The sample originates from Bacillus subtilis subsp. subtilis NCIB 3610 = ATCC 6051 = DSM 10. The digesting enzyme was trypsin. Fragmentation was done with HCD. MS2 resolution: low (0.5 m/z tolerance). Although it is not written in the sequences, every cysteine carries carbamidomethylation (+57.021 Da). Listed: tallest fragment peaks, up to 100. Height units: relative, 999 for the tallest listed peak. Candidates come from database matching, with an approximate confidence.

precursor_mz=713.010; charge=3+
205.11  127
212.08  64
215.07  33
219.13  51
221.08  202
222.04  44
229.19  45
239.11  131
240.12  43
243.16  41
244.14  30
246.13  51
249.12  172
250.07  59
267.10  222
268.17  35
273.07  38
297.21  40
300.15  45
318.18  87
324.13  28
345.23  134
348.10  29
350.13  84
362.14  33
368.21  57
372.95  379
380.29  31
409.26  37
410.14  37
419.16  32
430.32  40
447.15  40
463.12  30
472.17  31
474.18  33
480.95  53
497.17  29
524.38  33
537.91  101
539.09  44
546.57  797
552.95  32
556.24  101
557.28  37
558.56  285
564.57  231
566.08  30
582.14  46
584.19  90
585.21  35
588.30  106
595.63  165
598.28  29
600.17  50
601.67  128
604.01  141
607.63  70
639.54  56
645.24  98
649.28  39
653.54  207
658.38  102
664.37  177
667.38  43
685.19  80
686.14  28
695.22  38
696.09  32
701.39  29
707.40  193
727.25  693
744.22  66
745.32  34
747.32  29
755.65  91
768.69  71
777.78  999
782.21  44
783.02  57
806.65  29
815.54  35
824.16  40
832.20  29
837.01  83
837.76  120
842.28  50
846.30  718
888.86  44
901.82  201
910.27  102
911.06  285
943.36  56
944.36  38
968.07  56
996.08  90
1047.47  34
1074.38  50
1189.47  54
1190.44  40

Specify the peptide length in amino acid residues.
Peptide length = 18 residues.

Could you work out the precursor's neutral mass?
Mass (neutral) 2136.008 Da, computed as (m/z − 1.00728) × 3.

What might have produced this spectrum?
FGIEHTFVDMTDRNEVAR
Reliability: 99%

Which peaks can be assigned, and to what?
[(205.11, "b2"), (246.13, "y2"), (300.15, "b3-18"), (318.18, "b3"), (345.23, "y3"), (372.95, "y6^2+"), (447.15, "b4"), (474.18, "y4"), (546.57, "y9^2+"), (556.24, "a5"), (564.57, "y14^3+"), (584.19, "b5"), (585.21, "b5 13C"), (588.30, "y5"), (604.01, "y10^2+"), (645.24, "y16^3+"), (653.54, "y11^2+"), (664.37, "y17^3+"), (685.19, "b6"), (686.14, "b6 13C"), (707.40, "parent-18^3+"), (727.25, "y12^2+"), (777.78, "y13^2+"), (837.01, "y14-18^2+"), (846.30, "y14^2+"), (910.27, "y15^2+")]

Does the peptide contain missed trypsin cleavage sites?
Cleavage did not occur after R13; the total is 1.

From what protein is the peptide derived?
Cystathionine beta-lyase MetC (metC, O31632), residues 117 to 134.

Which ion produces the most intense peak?
The ion y13^2+ gives the peak at m/z 777.78; it corresponds to the last 13 residues (TFVDMTDRNEVAR), charge 2+.